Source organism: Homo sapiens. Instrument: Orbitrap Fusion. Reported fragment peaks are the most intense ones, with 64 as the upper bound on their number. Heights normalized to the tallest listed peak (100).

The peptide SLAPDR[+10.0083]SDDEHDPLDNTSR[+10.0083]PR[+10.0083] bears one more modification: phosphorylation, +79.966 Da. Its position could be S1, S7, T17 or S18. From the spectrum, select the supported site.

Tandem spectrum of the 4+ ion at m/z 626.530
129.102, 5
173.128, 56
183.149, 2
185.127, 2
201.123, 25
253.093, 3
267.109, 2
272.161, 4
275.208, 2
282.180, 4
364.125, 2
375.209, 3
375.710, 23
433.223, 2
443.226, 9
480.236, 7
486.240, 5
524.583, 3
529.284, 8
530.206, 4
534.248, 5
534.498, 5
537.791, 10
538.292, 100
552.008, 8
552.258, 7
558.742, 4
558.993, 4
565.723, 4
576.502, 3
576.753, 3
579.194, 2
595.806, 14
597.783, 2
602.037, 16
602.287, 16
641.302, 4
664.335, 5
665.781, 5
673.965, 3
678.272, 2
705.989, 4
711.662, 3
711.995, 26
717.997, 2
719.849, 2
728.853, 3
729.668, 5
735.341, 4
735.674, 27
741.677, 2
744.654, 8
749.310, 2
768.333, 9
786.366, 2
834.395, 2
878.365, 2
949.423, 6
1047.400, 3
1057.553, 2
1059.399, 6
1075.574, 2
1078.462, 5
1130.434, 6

Looking at b2 at 201.123, y18^3+ at 744.654 and y19^3+ at 768.333, the match is with S7, not with S1. With the modification on S7 there is a fit to y6^2+ at 375.710, y9^2+ at 538.292 and y10^2+ at 595.806; with it on T17 there is not. Take y6^2+ at 375.710, y9^2+ at 538.292 and y10^2+ at 595.806: this evidence fits S7 and not S18. Modification site S7, peptide SLAPDR[+10.0083]S[+79.9663]DDEHDPLDNTSR[+10.0083]PR[+10.0083].

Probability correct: 99%
Marked peaks: a2 173.13, y1 185.13, b2 201.12, int HD 253.09, int EH 267.11, b3 272.16, y2 282.18, y6^2+ 375.71, y7^2+ 433.22, y11^3+ 443.23, y12^3+ 486.24, y13^3+ 524.58, y9-H2O^2+ 529.28, y9^2+ 538.29, y18^4+ 558.74, y18^4+ 13C 558.99, y19^4+ 576.50, y19^4+ 13C 576.75, y10^2+ 595.81, precursor-H3PO4^4+ 602.04, precursor-H3PO4^4+ 13C 602.29, y11^2+ 664.34, b12-H3PO4^2+ 665.78, y16^3+ 673.97, y12-H2O^2+ 719.85, y12^2+ 728.85, y18^3+ 744.65, y19^3+ 768.33, y13^2+ 786.37, b8-H3PO4 834.40, b9-H3PO4 949.42, b9 1047.40, y9 1075.57, b10-H3PO4 1078.46